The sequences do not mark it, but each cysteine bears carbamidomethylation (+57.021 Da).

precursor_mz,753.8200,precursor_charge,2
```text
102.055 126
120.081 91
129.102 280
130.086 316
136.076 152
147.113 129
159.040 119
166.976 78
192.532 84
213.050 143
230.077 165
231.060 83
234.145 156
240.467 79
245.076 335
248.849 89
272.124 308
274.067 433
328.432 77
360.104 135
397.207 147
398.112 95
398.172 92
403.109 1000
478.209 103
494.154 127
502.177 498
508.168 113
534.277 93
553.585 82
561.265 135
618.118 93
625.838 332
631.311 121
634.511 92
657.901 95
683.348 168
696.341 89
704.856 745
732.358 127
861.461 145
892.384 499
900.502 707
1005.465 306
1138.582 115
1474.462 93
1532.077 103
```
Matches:
- [+43.0058]-DDEVICTSFYSK (prob. 90%)
Modifications: carbamylation on the N-terminus | Monoisotopic mass: 1505.6344 Da | Mass error: -6.0 ppm | Matched intensity: 51% | Protein: Laminin subunit alpha-2 (LAMA2, P24043) | Position in protein: 194-205
Ions assigned:
imm(E) 102.055
imm(F) 120.081
y1-H2O 129.102
y1-NH3 130.086
imm(Y) 136.076
y1 147.113
b1 159.040
y2 234.145
internal DE 245.076
b2 274.067
y3 397.207
internal SFY 398.172
b3 403.109
b4 502.177
y5 631.311
y6 732.358
y7 892.384
y8 1005.465

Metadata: Material from Homo sapiens was analysed. Metastatic castration resistant prostate cancer tissues obtained at rapid autopsy were profiled by phosphoproteomics and integrated with mutational and transcriptomic data to infer activated kinases and signaling networks per patient. Patient pathway profiles were compared with prostate cancer cell lines such as 22Rv1. Digest: trypsin. The fragments were produced by HCD.